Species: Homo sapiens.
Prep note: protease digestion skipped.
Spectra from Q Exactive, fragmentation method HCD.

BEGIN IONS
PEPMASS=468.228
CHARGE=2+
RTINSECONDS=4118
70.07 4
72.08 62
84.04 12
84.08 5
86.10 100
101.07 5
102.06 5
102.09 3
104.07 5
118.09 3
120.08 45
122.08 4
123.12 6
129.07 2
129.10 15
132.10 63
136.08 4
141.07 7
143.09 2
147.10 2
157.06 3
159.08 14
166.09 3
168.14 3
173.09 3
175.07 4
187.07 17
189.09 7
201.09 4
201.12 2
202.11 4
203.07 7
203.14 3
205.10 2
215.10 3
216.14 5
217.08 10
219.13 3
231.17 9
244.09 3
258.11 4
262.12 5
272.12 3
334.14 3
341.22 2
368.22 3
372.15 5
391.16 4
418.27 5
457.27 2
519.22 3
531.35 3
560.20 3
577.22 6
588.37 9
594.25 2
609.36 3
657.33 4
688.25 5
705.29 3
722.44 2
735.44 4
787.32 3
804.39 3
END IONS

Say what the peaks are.
m/z 132.10: y1 +L
m/z 231.17: y2 +V
m/z 187.07: b2 +GE
m/z 334.14: b3 +F
m/z 577.22: b5 +NE
m/z 341.22: y3-H2O
m/z 560.20: b5-NH3
m/z 688.25: b6-NH3
m/z 159.08: a2
m/z 244.09: NE internal
m/z 258.11: EQ internal
m/z 262.12: FN internal
m/z 372.15: NEQ internal
m/z 391.16: EFN internal
m/z 519.22: FNEQ internal
m/z 72.08: immonium V
m/z 84.04: immonium E-H2O
m/z 86.10: immonium L/I
m/z 101.07: immonium Q
m/z 102.06: immonium E
m/z 120.08: immonium F

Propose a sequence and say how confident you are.
GEFNEQVL
Probability: 0.95

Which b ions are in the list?
b2, b3 and b5.